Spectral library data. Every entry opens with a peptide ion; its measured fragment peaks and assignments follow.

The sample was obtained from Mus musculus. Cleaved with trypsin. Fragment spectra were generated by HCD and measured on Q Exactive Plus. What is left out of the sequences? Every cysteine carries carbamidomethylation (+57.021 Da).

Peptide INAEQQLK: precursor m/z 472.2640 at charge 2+
69.070	4	?
70.066	37	?
72.081	30	?
74.060	19	?
84.045	12	Imm-E-18
84.081	24	Imm-K-17
86.097	100	Imm-L/I
88.039	3	?
101.071	9	Imm-Q
102.055	6	Imm-E
104.053	4	?
110.071	15	?
120.081	53	?
129.102	25	y1-18
130.086	10	y1-17
136.075	35	?
141.065	10	?
141.102	3	?
147.112	20	y1
156.076	7	?
158.092	3	?
159.076	14	?
167.093	4	?
169.133	3	?
175.118	14	?
177.102	4	?
183.112	7	?
187.071	14	?
197.128	3	?
199.107	4	?
200.139	4	a2
205.097	6	?
211.106	3	b2-17
217.081	22	?
227.102	3	?
228.133	8	b2
255.144	11	?
257.123	4	?
260.196	11	y2
268.201	5	?
272.170	7	?
283.143	15	?
342.154	3	?
380.145	7	?
393.711	17	?
428.261	9	?
432.742	16	?
454.276	10	?
467.173	5	?
482.274	3	?
499.288	4	y4-17
516.310	3	y4
538.212	7	?
562.287	3	?
605.810	4	?
610.277	4	?
634.273	23	?
634.814	6	?
645.350	4	y5
716.393	12	y6
781.338	5	?
813.410	4	y7-17
830.433	8	y7
869.461	3	?
Probability correct: 99%

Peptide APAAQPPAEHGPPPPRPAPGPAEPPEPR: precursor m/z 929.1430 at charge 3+
222.123	3	b3-18
240.134	18	b3
244.165	3	?
272.171	32	y2
283.176	6	a4
311.171	13	b4
328.197	10	?
332.192	7	?
341.218	3	?
351.167	7	?
368.193	13	int. PAAQ
372.177	6	?
395.192	3	int. PPAE
439.230	22	b5
445.276	11	?
485.264	10	?
556.301	3	?
595.320	34	y5
616.323	9	?
669.382	5	?
676.413	8	?
689.346	16	?
750.727	3	?
777.407	6	b16-18^2
782.929	3	?
783.070	64	?
815.466	11	?
819.756	6	?
831.444	3	y16^2
875.920	3	?
876.943	9	?
879.968	14	y17^2
908.481	12	y18^2
911.507	8	?
912.490	7	?
913.467	6	?
923.473	3	prec-17^3
977.001	13	y19^2
1027.497	3	b11
1038.521	6	?
1039.013	10	?
1041.512	5	?
1042.028	5	?
1046.529	5	y10
1096.062	5	b23^2
1125.576	22	y22^2
1133.585	6	?
1134.585	8	?
1157.611	30	?
1165.596	12	y23-17^2
1174.101	100	y23^2
1190.605	5	?
1191.594	9	?
1214.621	8	y12
1229.621	10	y24-17^2
1238.610	3	?
1257.638	5	b26^2
1273.660	5	y25^2
1292.641	5	?
1309.179	3	y26^2
1309.661	6	?
1349.670	12	?
1752.875	8	?
2076.021	3	?
Probability correct: 99%

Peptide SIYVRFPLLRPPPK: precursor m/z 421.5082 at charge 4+
120.081	16	Imm-F
128.107	13	?
129.102	7	y1-18
130.086	3	y1-17
136.075	20	Imm-Y
147.112	5	y1
157.133	6	?
173.128	100	a2
175.119	3	?
185.128	3	?
195.113	2	?
201.123	8	b2
226.154	3	y2-18
235.144	7	?
244.165	7	y2
253.166	3	?
269.661	3	?
318.187	4	?
332.183	7	?
341.219	6	y3
349.214	42	?
369.138	5	?
374.727	4	?
381.565	24	?
387.149	4	?
392.253	5	?
419.241	6	int. YVR
438.269	8	y4
440.613	4	y11^3
440.780	4	?
441.786	11	?
443.215	3	?
459.301	2	y8^2
490.312	6	?
494.969	19	y12^3
507.267	3	?
509.324	5	?
515.322	3	?
523.318	74	?
524.832	3	?
538.318	3	?
557.258	2	?
566.308	10	int. YVRF
571.271	6	?
571.844	51	?
579.859	3	?
594.372	3	y5
596.377	3	?
602.368	4	y10-17^2
606.377	3	?
610.888	3	y10^2
620.373	4	?
628.395	2	?
654.339	3	?
660.416	6	y11^2
670.344	5	?
677.409	6	?
677.904	25	?
707.455	9	y6
741.950	5	y12^2
776.444	7	?
889.521	3	?
906.551	3	?
1003.617	3	?
Probability correct: 99%

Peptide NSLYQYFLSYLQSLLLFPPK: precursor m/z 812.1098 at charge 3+
169.132	4	?
171.111	3	y3^2
173.127	5	int. SL-28
174.086	5	a2
175.118	8	?
183.148	5	?
184.072	20	b2-18
187.142	4	?
197.127	4	?
198.085	5	?
199.179	6	int. LL-28
200.137	4	?
201.122	10	int. SL
202.081	10	b2
211.143	5	?
215.137	4	?
217.133	4	int. FP-28
223.106	4	?
226.154	6	y2-18
227.173	5	int. LL
228.132	4	?
233.163	5	int. FL-28
242.148	8	int. LQ
244.164	26	y2
245.127	4	int. FP
249.158	4	int. LY-28
261.157	5	int. FL
277.153	4	int. LY
292.127	14	int. YQ
297.153	8	b3-18
311.137	5	int. YF
311.169	4	?
315.164	20	b3
323.205	5	y3-18
330.178	5	?
341.216	100	y3
427.289	4	int. SLLL
455.190	3	int. YQY
488.284	17	y4
572.810	5	?
601.367	5	y5
606.289	4	b5
714.454	8	y6
752.328	5	b6-17
769.347	8	b6
795.338	4	?
796.336	4	?
827.535	6	y7
896.385	4	?
897.402	5	?
899.385	6	b7-17
914.570	14	y8
916.418	5	b7
969.533	4	?
984.475	4	?
1025.594	5	y9-17
1028.568	5	?
1042.628	16	y9
1082.468	6	?
1098.527	6	b9-18
1144.610	5	?
1145.583	4	?
1155.725	6	?
1156.698	4	?
Probability correct: 99%

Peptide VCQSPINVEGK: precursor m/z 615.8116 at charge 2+
86.097	100	Imm-L/I
101.071	10	Imm-Q
102.055	6	Imm-E
110.071	7	?
117.102	11	?
120.081	5	?
129.102	34	y1-18
130.086	17	y1-17
133.043	5	Imm-C(cam)
136.076	80	?
143.118	9	?
147.113	51	y1
175.119	13	?
187.071	5	?
199.072	4	?
199.108	7	?
199.180	8	?
201.123	7	?
204.134	8	y2
207.112	69	?
215.138	6	?
221.090	5	?
227.175	5	?
229.117	13	?
232.111	7	a2
235.107	14	?
243.079	5	?
243.133	7	?
249.122	4	?
258.145	5	?
260.106	14	b2
260.196	26	?
289.095	5	?
292.130	5	?
301.113	7	?
318.694	5	?
325.187	5	int. PIN
326.171	5	?
327.173	6	?
342.202	4	?
354.165	10	?
355.168	18	?
356.217	7	?
363.187	16	?
373.280	6	?
375.286	5	?
440.262	4	?
441.260	10	?
469.257	4	?
526.250	8	?
546.286	6	y5
583.271	31	?
642.346	5	y6-17
696.354	10	?
756.426	14	y7
775.337	8	?
804.478	4	?
810.397	12	?
843.457	12	y8
888.417	5	?
939.438	5	?
954.488	7	y9-17
971.511	4	y9
996.461	39	?
Probability correct: 99%